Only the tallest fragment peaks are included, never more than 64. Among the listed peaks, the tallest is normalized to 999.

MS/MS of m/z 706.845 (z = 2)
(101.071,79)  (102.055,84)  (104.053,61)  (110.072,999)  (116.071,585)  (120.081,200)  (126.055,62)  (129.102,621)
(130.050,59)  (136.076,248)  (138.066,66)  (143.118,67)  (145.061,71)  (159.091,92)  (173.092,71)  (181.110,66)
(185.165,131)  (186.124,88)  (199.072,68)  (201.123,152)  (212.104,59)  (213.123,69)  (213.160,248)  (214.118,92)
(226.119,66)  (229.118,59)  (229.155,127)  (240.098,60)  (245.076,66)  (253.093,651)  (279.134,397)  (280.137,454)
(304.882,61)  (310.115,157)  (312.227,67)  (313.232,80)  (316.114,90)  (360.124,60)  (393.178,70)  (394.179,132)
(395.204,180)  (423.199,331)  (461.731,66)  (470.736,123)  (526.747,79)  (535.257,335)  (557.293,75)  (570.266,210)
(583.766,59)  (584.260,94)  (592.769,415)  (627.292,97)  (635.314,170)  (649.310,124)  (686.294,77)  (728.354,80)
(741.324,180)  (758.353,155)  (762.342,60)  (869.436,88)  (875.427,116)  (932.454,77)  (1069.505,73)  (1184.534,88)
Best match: HDGIFGNKAEDLP (secure)
Chemical formula: C62H93N17O21; Monoisotopic mass: 1411.6732 Da; Share of listed intensity explained: 56%; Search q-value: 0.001; Protein match: Uncharacterized protein (HERILL_LOCUS11905, A0A7R8UY81); Observed mass: 1411.675 Da; Residues the ladder does not order: H1-D2
Peak annotations: {"immonium E": 102.055, "immonium H": 110.072, "y1": 116.071, "immonium F": 120.081, "DL-CO internal": 201.123, "DL internal": 229.118, "y2": 229.155, "ED internal": 245.076, "b2": 253.093, "b3": 310.115, "AED internal": 316.114, "a4": 395.204, "b4": 423.199, "b9-H2O^2": 461.731, "b9^2": 470.736, "b10-NH3^2": 526.747, "b10^2": 535.257, "b5": 570.266, "b11-H2O^2": 583.766, "b11-NH3^2": 584.260, "b11^2": 592.769, "b6": 627.292, "b12^2": 649.310, "b7": 741.324, "b8": 869.436, "b10": 1069.505, "b11": 1184.534}

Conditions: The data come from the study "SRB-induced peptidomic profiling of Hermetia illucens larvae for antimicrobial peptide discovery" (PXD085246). The material is from Hermetia illucens. The study looks for antimicrobial peptides that black soldier fly larvae make when challenged with the sulfate-reducing bacterium Desulfovibrio vulgaris. Fifth-instar larvae injected with D. vulgaris were compared with untreated control larvae by peptidomics, and upregulated peptides were screened as antimicrobial candidates. Recorded for this sample: material: whole larvae; time: fifth-instar larvae, 24 h after challenge; treatment: untreated control; extract: 8 M urea lysate, ultrafiltration filtrate (peptides). Sample preparation did not include digestion with a protease. Acquisition: HCD on Q Exactive HF-X.